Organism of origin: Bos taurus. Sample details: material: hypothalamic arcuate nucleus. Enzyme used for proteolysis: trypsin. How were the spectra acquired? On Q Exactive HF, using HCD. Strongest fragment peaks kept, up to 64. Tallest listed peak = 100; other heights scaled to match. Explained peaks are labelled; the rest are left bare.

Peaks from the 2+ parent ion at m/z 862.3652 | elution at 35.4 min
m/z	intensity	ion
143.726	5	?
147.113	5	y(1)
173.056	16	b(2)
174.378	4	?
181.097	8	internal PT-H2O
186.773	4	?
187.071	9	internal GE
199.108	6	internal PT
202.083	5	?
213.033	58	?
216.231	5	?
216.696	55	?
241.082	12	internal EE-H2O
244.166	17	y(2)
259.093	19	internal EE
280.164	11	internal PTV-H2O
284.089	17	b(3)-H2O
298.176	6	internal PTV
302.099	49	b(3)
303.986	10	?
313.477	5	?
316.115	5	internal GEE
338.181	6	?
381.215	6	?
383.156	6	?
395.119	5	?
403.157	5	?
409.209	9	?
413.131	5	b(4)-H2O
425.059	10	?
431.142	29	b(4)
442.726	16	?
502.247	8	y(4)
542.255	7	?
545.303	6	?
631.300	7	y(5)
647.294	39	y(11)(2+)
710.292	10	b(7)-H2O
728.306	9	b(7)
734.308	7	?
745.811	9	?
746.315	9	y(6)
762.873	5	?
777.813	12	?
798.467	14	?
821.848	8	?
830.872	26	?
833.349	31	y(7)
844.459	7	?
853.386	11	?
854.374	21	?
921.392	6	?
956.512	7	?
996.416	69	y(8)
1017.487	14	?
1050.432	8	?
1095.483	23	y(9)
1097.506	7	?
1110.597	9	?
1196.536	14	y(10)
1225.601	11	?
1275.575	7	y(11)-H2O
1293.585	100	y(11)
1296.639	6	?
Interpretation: DGEEPTVYSDEEEPK
Probability correct: 99%
Modified residues: none
Calculated mass: 1722.7108 Da
Precursor mass error: +2.9 ppm
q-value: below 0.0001
Taxon: Bos taurus